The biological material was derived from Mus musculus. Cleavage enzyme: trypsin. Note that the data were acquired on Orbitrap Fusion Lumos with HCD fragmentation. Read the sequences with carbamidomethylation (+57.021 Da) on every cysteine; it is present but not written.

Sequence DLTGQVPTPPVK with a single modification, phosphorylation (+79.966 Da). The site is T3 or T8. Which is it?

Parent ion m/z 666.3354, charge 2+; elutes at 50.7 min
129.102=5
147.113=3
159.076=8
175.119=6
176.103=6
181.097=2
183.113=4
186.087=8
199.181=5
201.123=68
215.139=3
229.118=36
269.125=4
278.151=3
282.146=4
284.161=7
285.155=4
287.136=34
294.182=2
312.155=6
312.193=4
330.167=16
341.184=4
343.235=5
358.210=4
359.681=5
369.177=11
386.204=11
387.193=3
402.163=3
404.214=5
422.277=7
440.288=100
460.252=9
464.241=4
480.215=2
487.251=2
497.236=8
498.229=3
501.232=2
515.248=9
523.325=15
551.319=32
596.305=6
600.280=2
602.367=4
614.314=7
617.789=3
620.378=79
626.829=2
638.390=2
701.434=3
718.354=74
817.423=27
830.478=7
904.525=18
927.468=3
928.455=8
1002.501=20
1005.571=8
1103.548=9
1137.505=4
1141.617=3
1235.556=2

ion(s): y6 at 718.354, y7 at 817.423 and y9 at 1002.501 | fits: T8 | does not fit: T3. The site is T8, that is, DLTGQVPT[+79.9663]PPVK.

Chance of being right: 0.99
Ions assigned:
  147.113 y1
  343.235 y3
  440.288 y4
  718.354 y6
  359.681 y6++
  817.423 y7
  1002.501 y9
  1103.548 y10
  229.118 b2
  330.167 b3
  515.248 b5
  614.314 b6
  129.102 y1-H2O
  422.277 y4-H2O
  523.325 y5-H3PO4
  620.378 y6-H3PO4
  927.468 y8-H2O
  928.455 y8-NH3
  464.241 y8-H2O++
  904.525 y9-H3PO4
  1005.571 y10-H3PO4
  312.155 b3-H2O
  369.177 b4-H2O
  497.236 b5-H2O
  596.305 b6-H2O
  201.123 a2
  487.251 a5
  159.076 internal TG
  186.087 internal GQ
  215.139 internal LT
  269.125 internal TGQ-H2O
  285.155 internal GQV
  287.136 internal TGQ
  294.182 internal PPV
  386.204 internal TGQV